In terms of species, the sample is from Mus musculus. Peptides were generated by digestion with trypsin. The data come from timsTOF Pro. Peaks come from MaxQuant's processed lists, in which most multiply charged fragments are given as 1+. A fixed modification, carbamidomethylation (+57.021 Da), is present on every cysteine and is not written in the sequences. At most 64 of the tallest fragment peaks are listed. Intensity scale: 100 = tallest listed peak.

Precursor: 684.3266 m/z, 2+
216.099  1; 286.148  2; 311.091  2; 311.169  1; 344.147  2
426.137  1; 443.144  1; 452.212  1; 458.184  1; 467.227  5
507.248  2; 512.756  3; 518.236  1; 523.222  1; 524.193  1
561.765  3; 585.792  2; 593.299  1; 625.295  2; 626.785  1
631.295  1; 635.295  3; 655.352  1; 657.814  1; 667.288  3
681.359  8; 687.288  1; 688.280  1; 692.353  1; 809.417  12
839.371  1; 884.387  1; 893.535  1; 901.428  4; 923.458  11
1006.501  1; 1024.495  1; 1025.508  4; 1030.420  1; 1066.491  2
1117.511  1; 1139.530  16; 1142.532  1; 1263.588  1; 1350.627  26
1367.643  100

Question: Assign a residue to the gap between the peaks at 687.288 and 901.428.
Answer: The distance between the peaks is 214.140, which fits the residue mass of lysine (K) with hydroxyisobutyrylation, 214.132.

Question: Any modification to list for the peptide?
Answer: Yes, report hydroxyisobutyrylation on K7.

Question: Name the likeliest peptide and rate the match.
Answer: VEDTNQK[hydroxyisobutyryl]YER
Probability correct: 0.90

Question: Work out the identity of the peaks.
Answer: 286.148 (y2-H2O+); 344.147 (b3+); 467.227 (y3+); 507.248 (int. K[hydroxyisobutyryl]YE); 512.756 (y7++); 561.765 (y8-NH3++); 681.359 (y4+); 687.288 (b6+); 809.417 (y5+); 884.387 (b7-NH3+); 901.428 (b7+); 923.458 (y6+); 1006.501 (y7-H2O+); 1024.495 (y7+); 1139.530 (y8+); 1367.643 (prec+)

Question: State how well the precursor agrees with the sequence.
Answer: The calculated value is m/z 684.3255, and the resulting error is +1.6 ppm.

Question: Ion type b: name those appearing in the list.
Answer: b3, b6 and b7.

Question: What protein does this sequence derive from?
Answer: Periplakin (Ppl, Q9R269), residues 588 to 597.

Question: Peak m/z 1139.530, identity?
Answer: mz=1139.530; ion=y8+; description=the last 8 residues (DTNQKYER), charge 1+